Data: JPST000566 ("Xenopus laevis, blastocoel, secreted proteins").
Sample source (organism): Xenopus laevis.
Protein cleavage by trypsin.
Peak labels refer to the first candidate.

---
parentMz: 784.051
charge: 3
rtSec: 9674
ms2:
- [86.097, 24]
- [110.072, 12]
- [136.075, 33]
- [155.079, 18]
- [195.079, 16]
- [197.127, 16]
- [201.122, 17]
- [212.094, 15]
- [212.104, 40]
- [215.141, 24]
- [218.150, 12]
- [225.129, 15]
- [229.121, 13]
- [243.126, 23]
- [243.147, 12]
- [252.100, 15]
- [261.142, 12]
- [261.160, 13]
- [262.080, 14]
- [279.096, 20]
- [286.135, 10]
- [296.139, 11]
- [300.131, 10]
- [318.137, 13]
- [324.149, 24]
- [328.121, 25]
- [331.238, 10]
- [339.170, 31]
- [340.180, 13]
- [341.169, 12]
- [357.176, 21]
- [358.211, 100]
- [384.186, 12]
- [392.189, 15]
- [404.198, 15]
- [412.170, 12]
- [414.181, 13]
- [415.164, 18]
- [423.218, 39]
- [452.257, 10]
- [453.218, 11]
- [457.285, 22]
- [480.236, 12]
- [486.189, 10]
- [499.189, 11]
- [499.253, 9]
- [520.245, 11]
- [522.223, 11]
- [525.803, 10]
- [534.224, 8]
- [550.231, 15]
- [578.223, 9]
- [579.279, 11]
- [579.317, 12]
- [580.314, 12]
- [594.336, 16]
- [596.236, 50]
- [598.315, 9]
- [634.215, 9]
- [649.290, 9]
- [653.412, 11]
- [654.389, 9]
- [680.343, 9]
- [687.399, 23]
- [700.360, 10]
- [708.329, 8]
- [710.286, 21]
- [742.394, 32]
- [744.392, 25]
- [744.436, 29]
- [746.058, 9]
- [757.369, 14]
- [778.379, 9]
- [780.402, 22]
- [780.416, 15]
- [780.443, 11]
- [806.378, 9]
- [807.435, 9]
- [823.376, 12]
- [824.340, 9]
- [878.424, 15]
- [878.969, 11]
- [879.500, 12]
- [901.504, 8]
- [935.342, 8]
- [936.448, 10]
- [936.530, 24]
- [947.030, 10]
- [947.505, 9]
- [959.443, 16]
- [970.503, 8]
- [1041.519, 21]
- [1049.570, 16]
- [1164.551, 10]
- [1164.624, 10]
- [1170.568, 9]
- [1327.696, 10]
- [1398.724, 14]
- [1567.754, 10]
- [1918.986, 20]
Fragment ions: 261.160 y2, 358.211 y3, 457.285 y4, 594.336 y5, 780.416 y6, 879.500 y7, 936.530 y8, 1049.570 y9, 1164.624 y10, 1327.696 y11, 1398.724 y12, 878.424 y15++, 1918.986 y16, 1041.519 y17++, 212.104 b2, 710.286 b6, 823.376 b7, 243.147 y2-H2O, 195.079 b2-NH3, 252.100 b3-NH3, 414.181 b4-H2O, 415.164 b4-NH3, 578.223 b5-NH3, 778.379 prec-NH3+++, 392.189 internal YDI, 423.218 internal VWH, 480.236 internal GVWH, 499.189 internal GYYD, 596.236 internal PGYYD, 86.097 immonium L/I, 110.072 immonium H, 136.075 immonium Y
Best match: NPGYYDIEAYDLGVWHVPNK, high
PTMs: none
Calculated monoisotopic mass: 2349.1066 Da
Explained intensity: 42%
Bond coverage: 17 of 19